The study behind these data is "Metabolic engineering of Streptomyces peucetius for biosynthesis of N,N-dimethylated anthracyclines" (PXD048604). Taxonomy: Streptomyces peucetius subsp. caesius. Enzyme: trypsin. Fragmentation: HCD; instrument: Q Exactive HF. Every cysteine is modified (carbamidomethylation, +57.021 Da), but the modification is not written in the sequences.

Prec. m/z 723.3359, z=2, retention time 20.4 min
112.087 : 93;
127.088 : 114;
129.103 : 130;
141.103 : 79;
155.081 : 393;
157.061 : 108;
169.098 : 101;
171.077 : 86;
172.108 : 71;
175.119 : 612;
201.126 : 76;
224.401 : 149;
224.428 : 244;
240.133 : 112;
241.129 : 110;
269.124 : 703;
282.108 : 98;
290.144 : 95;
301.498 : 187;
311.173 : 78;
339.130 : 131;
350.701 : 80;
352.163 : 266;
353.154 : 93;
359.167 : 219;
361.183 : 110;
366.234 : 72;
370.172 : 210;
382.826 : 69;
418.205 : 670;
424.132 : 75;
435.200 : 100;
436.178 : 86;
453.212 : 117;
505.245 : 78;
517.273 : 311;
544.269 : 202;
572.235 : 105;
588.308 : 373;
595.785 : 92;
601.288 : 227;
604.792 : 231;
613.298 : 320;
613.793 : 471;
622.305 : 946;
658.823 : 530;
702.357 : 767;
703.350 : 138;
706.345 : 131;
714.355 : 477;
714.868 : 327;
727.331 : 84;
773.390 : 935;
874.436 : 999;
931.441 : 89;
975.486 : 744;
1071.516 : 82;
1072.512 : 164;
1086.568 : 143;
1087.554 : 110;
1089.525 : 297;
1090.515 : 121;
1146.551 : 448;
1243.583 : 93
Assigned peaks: {"y1": 175.119, "y2": 290.144, "y3": 361.183, "y4": 418.205, "y5": 517.273, "y6": 588.308, "y7": 702.357, "y8": 773.390, "y9": 874.436, "y10": 975.486, "y11": 1089.525, "y12": 1146.551, "y13^2": 622.305, "b6": 572.235, "y11-18": 1071.516, "y11-17": 1072.512, "y13-18^2": 613.298, "y13-17^2": 613.793, "b3-18": 282.108, "b4-18": 339.130, "internal PG-28": 127.088, "internal PG": 155.081, "internal PGN": 269.124, "internal PGNT": 370.172, "immonium R-17": 112.087}
Candidate peptides:
1) SDPGNTTANAVGADR (prob. 0.99)
Modifications: none
Formula: C56H92N20O25
Monoisotopic mass: 1444.6542 Da
Mass error: +2.1 ppm
Explained intensity: 64%
Backbone bonds with an ion: 13 of 14
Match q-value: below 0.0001
Precursor neutral mass: 1444.657 Da
Residues the ladder does not order: S1-D2